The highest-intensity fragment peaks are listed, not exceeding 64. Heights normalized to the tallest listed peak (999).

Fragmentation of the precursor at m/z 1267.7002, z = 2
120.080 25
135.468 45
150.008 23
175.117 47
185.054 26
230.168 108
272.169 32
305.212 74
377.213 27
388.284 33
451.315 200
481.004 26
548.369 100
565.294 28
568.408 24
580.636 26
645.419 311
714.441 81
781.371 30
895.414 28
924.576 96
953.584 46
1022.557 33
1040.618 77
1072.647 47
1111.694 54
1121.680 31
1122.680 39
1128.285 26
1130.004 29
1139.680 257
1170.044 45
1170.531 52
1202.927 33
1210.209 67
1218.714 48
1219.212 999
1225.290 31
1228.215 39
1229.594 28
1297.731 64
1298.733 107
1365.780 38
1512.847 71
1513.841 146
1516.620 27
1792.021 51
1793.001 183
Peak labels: 120.080 = F immonium | 305.212 = intact tag | 451.315 = y1 | 548.369 = y2 | 645.419 = y3 | 714.441 = y4-H3PO4 | 924.576 = y6-H3PO4 | 953.584 = b3 | 1022.557 = y6 | 1040.618 = b4 | 1111.694 = a5 | 1121.680 = b5-H2O | 1122.680 = b5-H2O iso1 | 1139.680 = b5 | 1218.714 = p-H3PO4 2+ | 1297.731 = y9-H3PO4 | 1365.780 = b7 | 1512.847 = b8 | 1792.021 = b11-H3PO4
Hits:
#1 (+304.21)-SK(+304.21)ESVPEFPLS(+79.97)PPK(+304.21), 99%
Modified residues: a TMTpro tag on the N-terminus, a TMTpro tag on K2, phosphorylation on S11 and a TMTpro tag on K14
Molecular formula: C95[13C]21H188N19[15N]6O34P
Monoisotopic mass: 2533.4015 Da
Error: -6.2 ppm
Explained intensity: 42%
Bonds covered: 8 of 13
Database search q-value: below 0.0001
Residues whose order the peaks leave open: S1-E3, P6-E7, P9-S11

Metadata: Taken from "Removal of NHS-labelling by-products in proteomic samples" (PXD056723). Species in the dataset: Homo sapiens and Bos taurus. Experimental condition: strain: Expi293; material: cell line tryptic peptides; treatment: pooled quench conditions; extract: phosphopeptide enriched (Zr IMAC); pooled channels: Tris, hydroxylamine, methylamine quench. Proteins were digested with trypsin. Spectra were recorded on Orbitrap Ascend using HCD fragmentation.